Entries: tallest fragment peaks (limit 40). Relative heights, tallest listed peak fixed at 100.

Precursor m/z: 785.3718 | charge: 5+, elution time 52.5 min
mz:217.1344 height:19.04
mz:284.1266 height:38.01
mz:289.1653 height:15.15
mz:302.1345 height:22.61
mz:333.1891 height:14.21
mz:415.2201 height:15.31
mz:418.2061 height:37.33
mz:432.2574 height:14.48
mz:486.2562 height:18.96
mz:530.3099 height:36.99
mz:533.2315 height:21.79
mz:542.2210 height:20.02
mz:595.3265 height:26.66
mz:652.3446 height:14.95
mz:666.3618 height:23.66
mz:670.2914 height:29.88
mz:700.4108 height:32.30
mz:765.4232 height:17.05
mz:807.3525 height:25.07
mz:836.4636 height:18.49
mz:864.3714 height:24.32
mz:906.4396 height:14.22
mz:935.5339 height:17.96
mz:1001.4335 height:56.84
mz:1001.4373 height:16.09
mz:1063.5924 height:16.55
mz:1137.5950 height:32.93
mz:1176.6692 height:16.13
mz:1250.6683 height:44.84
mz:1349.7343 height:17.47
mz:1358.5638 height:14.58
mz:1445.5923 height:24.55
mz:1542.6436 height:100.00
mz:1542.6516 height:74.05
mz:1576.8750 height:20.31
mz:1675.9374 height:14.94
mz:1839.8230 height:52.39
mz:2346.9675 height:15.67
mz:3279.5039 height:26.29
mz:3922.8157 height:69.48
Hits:
- ATEIAIVTHGSGIVQVVC[Glutathione]PSIPSGAGGDHGHHDEGGR	good
Mods: glutathionylation on C18 | Monoisotopic mass: 3921.8122 Da | Explained intensity: 63% | Bonds covered: 19 of 36
Annotated peaks: b3-H2O 284.13 | y3 289.17 | b3 302.13 | b4 415.22 | y4 418.21 | b5 486.26 | y5 533.23 | y6 670.29 | y7 807.35 | y8 864.37 | y9 1001.43 | b12 1137.60 | b13 1250.67 | b14 1349.73 | y14 1358.56 | y15 1445.59 | y16 1542.64 | b16 1576.88 | b17 1675.94 | y19 1839.82 | y21 2346.97 | precursor 3922.82

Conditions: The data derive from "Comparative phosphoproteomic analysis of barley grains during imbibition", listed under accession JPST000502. Sample conditions: organism: Hordeum vulgare; strain: Golden Promise; material: embryo; extract: phosphopeptide enrichment (HAMMOC, titania). Proteolysis: trypsin. The instrument in this experiment was TripleTOF 5600.